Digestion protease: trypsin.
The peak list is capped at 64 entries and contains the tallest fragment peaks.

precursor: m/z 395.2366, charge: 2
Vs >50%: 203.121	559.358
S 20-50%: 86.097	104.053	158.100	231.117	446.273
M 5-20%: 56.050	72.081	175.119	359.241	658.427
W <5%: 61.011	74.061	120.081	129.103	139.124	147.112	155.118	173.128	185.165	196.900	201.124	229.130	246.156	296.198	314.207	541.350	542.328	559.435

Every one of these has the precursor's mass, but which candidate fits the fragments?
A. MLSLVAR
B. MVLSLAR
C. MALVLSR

Chosen: B (MVLSLAR).

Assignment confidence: 99%
Interpreted peaks: 175.12 -> y1 | 246.16 -> y2 | 359.24 -> y3 | 446.27 -> y4 | 559.36 -> y5 | 658.43 -> y6 | 231.12 -> b2 | 229.13 -> y2-17 | 541.35 -> y5-18 | 542.33 -> y5-17 | 203.12 -> a2 | 173.13 -> internal-LS-28 | 201.12 -> internal-LS | 296.20 -> internal-LSL-18 | 314.21 -> internal-LSL | 72.08 -> imm V | 86.10 -> imm L/I | 104.05 -> imm M